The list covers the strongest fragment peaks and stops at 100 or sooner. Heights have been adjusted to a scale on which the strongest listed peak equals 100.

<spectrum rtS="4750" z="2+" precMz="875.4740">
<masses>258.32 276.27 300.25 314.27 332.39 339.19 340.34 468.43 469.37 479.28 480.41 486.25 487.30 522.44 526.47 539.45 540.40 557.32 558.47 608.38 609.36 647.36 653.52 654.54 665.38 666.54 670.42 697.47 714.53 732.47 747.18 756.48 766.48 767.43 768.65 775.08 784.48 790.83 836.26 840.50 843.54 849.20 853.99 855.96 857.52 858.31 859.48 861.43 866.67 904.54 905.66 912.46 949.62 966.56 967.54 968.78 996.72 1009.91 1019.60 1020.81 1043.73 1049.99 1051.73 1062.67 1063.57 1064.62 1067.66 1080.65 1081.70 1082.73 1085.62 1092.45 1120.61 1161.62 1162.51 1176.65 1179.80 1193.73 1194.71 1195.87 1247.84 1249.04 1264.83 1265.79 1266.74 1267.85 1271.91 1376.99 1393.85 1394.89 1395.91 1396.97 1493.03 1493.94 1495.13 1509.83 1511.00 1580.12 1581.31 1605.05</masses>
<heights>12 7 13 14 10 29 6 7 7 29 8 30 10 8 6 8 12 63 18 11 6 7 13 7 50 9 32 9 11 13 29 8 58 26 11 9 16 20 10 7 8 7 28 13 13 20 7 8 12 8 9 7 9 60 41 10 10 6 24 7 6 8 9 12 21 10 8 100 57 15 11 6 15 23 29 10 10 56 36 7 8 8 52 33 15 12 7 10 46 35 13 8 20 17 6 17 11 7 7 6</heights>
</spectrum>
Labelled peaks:
m/z 332.39: y3 +KGK
m/z 479.28: y4 +F
m/z 608.38: y5 +E
m/z 665.38: y6 +G
m/z 766.48: y7 +T
m/z 966.56: y9 +SL
m/z 1080.65: y10 +N
m/z 1193.73: y11 +L
m/z 1264.83: y12 +A
m/z 1393.85: y13 +E
m/z 697.47: y13++
m/z 747.18: y14++ +V
m/z 258.32: b2 +(+57.02)-LS
m/z 486.25: b4 +VE
m/z 557.32: b5 +A
m/z 670.42: b6 +L
m/z 784.48: b7 +N
m/z 1085.62: b10 +SLT
m/z 314.27: y3-H2O
m/z 647.36: y6-H2O
m/z 861.43: y8-H2O
m/z 1063.57: y10-NH3
m/z 1176.65: y11-NH3
m/z 1247.84: y12-NH3
m/z 339.19: b3-H2O
m/z 468.43: b4-H2O
m/z 539.45: b5-H2O
m/z 1067.66: b10-H2O
m/z 756.48: a7
m/z 843.54: a8
m/z 866.67: parent-H2O++
m/z 480.41: y4 isotope
m/z 487.30: b4 isotope
m/z 558.47: b5 isotope
m/z 666.54: y6 isotope
m/z 967.54: y9 isotope
m/z 1064.62: y10-NH3 isotope
m/z 1081.70: y10 isotope
m/z 1194.71: y11 isotope
m/z 1265.79: y12 isotope
m/z 1394.89: y13 isotope
First choice: (+57.02)-LSVEALNSLTGEFKGK [65%]; else something unlisted [35%]

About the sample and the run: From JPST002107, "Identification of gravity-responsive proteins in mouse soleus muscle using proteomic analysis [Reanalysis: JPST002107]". The biological material was derived from Mus musculus. Recorded for this sample: strain: C57BL/6J; material: soleus muscle; treatment: spaceflight. The digesting enzyme was trypsin. The data come from LTQ Orbitrap Elite. Low-resolution MS/MS; allow 0.5 m/z on fragment masses.